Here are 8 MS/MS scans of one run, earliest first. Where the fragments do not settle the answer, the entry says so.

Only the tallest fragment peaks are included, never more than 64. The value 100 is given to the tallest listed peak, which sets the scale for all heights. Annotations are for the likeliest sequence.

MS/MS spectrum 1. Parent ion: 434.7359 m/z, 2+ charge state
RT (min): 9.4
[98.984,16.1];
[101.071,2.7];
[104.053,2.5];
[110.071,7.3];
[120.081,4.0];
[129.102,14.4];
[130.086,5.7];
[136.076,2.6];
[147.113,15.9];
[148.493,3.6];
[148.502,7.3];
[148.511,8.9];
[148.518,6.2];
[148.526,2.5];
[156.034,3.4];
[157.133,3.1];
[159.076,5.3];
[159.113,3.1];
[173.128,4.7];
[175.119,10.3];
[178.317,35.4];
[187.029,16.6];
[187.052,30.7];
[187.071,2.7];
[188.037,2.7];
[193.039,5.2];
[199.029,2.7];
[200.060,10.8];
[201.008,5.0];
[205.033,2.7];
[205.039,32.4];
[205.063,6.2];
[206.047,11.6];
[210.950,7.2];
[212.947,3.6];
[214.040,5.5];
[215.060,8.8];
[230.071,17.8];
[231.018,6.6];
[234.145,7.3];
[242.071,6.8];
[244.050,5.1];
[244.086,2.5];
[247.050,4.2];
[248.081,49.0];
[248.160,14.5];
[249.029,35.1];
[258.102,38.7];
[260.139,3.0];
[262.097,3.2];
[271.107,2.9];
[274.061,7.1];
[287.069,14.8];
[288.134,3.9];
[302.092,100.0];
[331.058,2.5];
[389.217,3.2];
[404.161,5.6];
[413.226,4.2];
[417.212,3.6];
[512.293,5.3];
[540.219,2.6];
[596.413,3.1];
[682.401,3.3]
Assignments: y1 175.119, y3 413.226, y4 512.293, y6 682.401, b2 187.071, a2 159.076, Imm-H 110.071
Top hit: DAGLVHTR
Confidence in the match: medium
Alternatives: ADLRHEK, very low

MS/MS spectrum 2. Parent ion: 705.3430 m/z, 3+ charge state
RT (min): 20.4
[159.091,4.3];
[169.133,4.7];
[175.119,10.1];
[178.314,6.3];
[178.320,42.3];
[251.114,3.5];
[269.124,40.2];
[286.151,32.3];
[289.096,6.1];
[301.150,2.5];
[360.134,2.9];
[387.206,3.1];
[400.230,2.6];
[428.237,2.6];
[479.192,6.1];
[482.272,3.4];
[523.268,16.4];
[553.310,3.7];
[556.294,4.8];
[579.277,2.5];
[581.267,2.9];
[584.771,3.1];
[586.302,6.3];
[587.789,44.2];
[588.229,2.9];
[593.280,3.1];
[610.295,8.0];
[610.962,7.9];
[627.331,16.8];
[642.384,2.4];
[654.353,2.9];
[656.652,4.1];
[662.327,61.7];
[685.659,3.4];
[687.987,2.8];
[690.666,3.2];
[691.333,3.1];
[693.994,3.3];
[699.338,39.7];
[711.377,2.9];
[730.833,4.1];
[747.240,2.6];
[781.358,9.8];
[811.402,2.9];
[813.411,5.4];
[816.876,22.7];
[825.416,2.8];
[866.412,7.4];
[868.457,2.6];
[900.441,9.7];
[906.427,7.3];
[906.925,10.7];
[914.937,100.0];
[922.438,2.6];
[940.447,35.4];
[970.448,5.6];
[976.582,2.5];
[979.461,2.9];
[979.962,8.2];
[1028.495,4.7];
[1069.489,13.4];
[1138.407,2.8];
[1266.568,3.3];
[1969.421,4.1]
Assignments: y1 175.119, y8 2+ 523.268, y9 2+ 587.789, y12 2+ 730.833, y13 2+ 781.358, y14 2+ 816.876, y15 2+ 866.412, y16 2+ 914.937, y16 3+ 610.295, y17 3+ 662.327, b2 286.151, b4 482.272, b5 553.310, b6 654.353, b7 711.377, b8 825.416, b9 940.447, b10 1069.489, b17 2+ 970.448, y3-NH3 428.237, y4-NH3 556.294, y5-NH3 627.331, y6-NH3 813.411, y7-NH3 900.441, y8-NH3 1028.495, y9-NH3 2+ 579.277, y16-NH3 2+ 906.427, b2-NH3 269.124, b9-H2O 922.438, b12-H2O 1266.568, precursor-H2O 3+ 699.338, Imm-W 159.091, y16-NH3 2+ M+1 906.925
Top hit: ERPVATGNDEQSWAQNRR
Confidence in the match: high
Molecular formula: C86H136N32O31 | Intensity explained: 78% | Bonds covered: 11 of 17

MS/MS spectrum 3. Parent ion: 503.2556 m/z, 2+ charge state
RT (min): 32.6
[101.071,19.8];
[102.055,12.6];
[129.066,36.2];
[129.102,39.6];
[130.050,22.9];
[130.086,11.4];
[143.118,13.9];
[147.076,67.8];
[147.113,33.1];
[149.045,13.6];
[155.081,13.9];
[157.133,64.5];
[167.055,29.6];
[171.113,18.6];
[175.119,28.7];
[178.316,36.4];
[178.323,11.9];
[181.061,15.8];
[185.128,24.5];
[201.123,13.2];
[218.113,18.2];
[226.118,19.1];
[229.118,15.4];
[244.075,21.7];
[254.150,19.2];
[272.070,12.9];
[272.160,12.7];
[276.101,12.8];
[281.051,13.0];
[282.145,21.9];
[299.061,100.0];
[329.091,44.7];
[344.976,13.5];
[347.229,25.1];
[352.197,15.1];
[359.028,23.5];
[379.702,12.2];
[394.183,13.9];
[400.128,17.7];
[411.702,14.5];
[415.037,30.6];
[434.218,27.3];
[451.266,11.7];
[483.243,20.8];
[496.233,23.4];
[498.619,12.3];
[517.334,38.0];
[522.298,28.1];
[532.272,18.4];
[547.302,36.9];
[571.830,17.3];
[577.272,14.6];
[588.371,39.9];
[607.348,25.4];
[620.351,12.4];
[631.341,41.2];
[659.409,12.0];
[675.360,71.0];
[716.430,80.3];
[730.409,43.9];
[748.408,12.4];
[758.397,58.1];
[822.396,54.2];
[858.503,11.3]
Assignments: y1 147.113, y3 347.229, y5 517.334, y6 588.371, y7 659.409, y8 716.430, y1-H2O 129.102, y1-NH3 130.086, b2-H2O 272.070, b3-H2O 329.091, b4-H2O 400.128, a1 102.055
Top hit: EC[Carbamidomethyl]GAAGISLK
Confidence in the match: high
Molecular formula: C41H72N12O15S | Intensity explained: 21% | Bonds covered: 6 of 9

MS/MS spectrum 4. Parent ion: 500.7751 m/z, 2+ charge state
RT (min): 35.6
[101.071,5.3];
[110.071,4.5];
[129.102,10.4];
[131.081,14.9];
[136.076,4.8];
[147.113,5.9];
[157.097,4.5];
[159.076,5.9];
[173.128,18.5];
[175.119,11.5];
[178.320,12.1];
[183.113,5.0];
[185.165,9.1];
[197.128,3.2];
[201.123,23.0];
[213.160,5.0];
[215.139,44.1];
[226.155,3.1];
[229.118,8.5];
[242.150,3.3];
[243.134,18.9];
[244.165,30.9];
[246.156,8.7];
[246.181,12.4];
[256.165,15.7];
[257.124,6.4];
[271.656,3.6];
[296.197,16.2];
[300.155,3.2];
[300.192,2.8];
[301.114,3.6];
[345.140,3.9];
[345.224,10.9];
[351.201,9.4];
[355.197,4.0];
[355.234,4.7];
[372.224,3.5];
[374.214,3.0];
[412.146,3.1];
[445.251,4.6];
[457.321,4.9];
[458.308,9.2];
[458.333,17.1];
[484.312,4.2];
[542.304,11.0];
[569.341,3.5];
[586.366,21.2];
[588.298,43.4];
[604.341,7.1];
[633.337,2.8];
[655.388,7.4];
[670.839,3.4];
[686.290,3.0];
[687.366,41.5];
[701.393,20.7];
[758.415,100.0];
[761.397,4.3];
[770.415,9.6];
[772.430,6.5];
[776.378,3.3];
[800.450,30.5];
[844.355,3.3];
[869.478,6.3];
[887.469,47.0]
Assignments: y1 175.119, y2 246.156, y3 345.224, y4 458.308, y5 586.366, y6 701.393, y6 2+ 351.201, y7 758.415, b2 243.134, b3 300.155, y5-NH3 569.341, a2 215.139, internal GDQ 301.114, Imm-Q 101.071
Top hit: LEGDQLVAR
Confidence in the match: high
Molecular formula: C42H73N13O15 | Intensity explained: 34% | Bonds covered: 7 of 8
Another precursor seems to contribute: SAGYNHVDLPAAQR/3 at m/z 500.25, with b2 159.076, y3 374.214, y4 445.251, y5 542.304, y6 655.388, y7 770.415, b8 844.355, y8 869.478

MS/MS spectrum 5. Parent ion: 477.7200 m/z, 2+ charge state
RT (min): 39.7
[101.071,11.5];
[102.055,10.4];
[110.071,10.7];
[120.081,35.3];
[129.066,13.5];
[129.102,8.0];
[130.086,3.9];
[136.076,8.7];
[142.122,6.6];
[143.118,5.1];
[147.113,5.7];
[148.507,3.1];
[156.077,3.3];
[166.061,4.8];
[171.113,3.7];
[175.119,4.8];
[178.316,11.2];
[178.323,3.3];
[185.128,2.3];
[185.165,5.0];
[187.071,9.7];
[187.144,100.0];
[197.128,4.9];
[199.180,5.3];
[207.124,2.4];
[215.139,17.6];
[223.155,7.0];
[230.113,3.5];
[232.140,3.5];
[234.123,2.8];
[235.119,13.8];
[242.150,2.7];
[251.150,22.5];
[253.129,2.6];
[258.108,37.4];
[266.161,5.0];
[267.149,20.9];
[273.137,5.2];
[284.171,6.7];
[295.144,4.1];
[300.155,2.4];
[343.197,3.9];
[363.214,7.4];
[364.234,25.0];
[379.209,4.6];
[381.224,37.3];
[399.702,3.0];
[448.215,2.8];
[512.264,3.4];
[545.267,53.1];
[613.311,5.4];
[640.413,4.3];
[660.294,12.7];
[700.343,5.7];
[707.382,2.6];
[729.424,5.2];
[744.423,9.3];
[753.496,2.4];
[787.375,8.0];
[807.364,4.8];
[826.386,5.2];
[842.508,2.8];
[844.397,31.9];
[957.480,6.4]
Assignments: y1 175.119, y2 232.140, y4 448.215, y5 545.267, y5 2+ 273.137, y6 660.294, y7 807.364, b2 295.144, a2 267.149, Imm-E 102.055, Imm-F 120.081
Top hit: FFDPSEGR
Confidence in the match: high
Molecular formula: C43H59N11O14 | Intensity explained: 23% | Bonds covered: 6 of 7
Another precursor seems to contribute: TIAGEIGSSTMPHK/3 at m/z 476.91, with y1 147.113, b2 215.139, y2 284.171, b4 343.197, y3 381.224, y4 512.264, y5 613.311, y6 700.343, y7 787.375, y8 844.397, y9 957.480

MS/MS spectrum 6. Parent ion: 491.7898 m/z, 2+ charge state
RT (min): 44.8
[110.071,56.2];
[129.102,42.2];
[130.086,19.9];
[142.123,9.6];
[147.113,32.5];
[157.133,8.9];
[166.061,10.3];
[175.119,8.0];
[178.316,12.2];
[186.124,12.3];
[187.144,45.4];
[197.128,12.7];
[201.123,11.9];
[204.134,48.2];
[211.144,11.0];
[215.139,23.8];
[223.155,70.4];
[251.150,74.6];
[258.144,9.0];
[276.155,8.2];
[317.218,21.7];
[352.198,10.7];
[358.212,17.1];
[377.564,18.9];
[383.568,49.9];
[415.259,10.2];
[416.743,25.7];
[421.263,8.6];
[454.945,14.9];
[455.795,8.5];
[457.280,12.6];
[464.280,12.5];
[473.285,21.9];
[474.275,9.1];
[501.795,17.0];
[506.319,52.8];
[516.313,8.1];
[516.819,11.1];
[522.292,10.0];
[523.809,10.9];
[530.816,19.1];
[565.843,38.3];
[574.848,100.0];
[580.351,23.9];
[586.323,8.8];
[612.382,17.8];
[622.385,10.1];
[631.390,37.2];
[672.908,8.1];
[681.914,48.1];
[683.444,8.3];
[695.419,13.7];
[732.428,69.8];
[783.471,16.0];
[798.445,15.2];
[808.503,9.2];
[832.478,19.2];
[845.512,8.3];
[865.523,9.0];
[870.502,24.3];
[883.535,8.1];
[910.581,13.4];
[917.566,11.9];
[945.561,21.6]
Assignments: y1 147.113, y2 276.155, y4 522.292, y6 732.428, y7 845.512, b2 251.150, y1-H2O 129.102, y1-NH3 130.086, y2-H2O 258.144, a2 223.155, internal PIF 358.212, internal PIFV 457.280, internal PIFVE 586.323, Imm-H 110.071
Top hit: HLPIFVEK
Confidence in the match: high
Molecular formula: C48H75N11O11 | Intensity explained: 31% | Bonds covered: 5 of 7

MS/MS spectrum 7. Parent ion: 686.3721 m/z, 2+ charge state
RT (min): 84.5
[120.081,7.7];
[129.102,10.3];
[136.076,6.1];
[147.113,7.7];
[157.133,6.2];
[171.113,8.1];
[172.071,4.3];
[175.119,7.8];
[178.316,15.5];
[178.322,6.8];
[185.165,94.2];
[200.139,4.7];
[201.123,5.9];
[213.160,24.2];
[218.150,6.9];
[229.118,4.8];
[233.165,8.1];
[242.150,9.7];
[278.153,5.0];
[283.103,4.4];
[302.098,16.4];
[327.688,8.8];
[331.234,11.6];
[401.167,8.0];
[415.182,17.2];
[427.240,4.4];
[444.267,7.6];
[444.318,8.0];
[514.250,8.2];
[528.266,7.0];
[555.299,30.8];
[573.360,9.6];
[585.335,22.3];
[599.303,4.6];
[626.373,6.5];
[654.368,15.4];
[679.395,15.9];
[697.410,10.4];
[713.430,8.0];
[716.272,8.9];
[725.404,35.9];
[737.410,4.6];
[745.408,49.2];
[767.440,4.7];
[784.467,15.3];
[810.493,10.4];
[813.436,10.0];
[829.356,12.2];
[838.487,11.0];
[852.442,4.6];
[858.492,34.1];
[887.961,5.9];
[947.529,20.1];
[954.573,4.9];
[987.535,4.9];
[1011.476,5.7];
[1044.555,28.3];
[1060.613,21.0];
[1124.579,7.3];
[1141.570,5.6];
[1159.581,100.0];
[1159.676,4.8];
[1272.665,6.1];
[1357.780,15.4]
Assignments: y1 147.113, y2 218.150, y3 331.234, y4 444.318, y5 573.360, y7 745.408, y8 858.492, y9 987.535, y10 1044.555, y11 1159.581, y12 1272.665, b2 213.160, b5 514.250, y1-H2O 129.102, y2-H2O 200.139, y2-NH3 201.123, y11-H2O 1141.570, a2 185.165, internal IG 171.113, internal ID 229.118, internal DGE 302.098, internal IDGE 415.182
Top hit: VIDGEIGDEILAK
Confidence in the match: high
Molecular formula: C60H102N14O22 | Intensity explained: 52% | Bonds covered: 11 of 12
Another precursor seems to contribute: RVGNQVALQGNMDPTVLYAKPEAIR/4 at m/z 685.87, with y1 175.119, b4 427.240, b5 555.299, y5 585.335, b6 654.368, y6 713.430, b7 725.404, y7 784.467, b8 838.487, y8 947.529, y9 1060.613, y10 1159.676, y12 1357.780

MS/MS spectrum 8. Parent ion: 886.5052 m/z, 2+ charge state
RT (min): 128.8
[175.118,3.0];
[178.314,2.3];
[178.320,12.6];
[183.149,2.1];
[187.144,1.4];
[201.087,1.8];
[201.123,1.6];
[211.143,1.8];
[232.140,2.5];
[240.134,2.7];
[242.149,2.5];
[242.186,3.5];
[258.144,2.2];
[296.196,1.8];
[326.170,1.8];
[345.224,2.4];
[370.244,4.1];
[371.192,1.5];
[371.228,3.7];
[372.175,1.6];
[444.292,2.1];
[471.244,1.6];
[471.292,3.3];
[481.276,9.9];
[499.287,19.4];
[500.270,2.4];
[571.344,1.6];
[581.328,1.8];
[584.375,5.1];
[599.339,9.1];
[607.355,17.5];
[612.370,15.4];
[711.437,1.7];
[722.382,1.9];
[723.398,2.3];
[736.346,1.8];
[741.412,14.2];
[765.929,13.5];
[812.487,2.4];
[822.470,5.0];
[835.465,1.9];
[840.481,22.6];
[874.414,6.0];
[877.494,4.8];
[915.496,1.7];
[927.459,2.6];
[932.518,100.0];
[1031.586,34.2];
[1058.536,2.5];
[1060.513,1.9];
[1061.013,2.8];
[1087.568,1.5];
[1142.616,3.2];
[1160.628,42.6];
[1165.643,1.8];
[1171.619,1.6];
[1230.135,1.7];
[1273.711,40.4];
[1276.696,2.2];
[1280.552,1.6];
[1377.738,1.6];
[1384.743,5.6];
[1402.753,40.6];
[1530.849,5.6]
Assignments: y1 175.118, y2 232.140, y3 345.224, y4 444.292, y5 607.355, y6 722.382, y7 835.465, y8 932.518, y9 1031.586, y10 1160.628, y11 1273.711, y12 1402.753, y13 1530.849, y13 2+ 765.929, y14 2+ 822.470, b3 242.149, b4 370.244, b5 499.287, b6 612.370, b7 741.412, b8 840.481, b11 1165.643, y8-NH3 915.496, y10-H2O 1142.616, y12-H2O 1384.743, b5-H2O 481.276, b7-H2O 723.398, a5 471.292, a6 584.375, a8 812.487, precursor-H2O 2+ 877.494, internal PL-CO 183.149, internal PL 211.143, internal KE-H2O 240.134, internal IK 242.186, internal KE 258.144, internal EVP 326.170, internal IKE 371.228, internal ELE 372.175, internal ELEV 471.244, internal KELE 500.270
Top hit: AGIKELEVPLDYVLGR
Confidence in the match: low
Alternatives: AGLKELEVPLDYVLGR, low

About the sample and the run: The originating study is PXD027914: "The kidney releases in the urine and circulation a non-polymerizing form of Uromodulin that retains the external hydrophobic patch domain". Conditions of this sample: organism: Homo sapiens; method: Orbitrap Fusion Lumos, trypsin digest, EThcD. The digest was prepared with trypsin. Fragmentation used: HCD.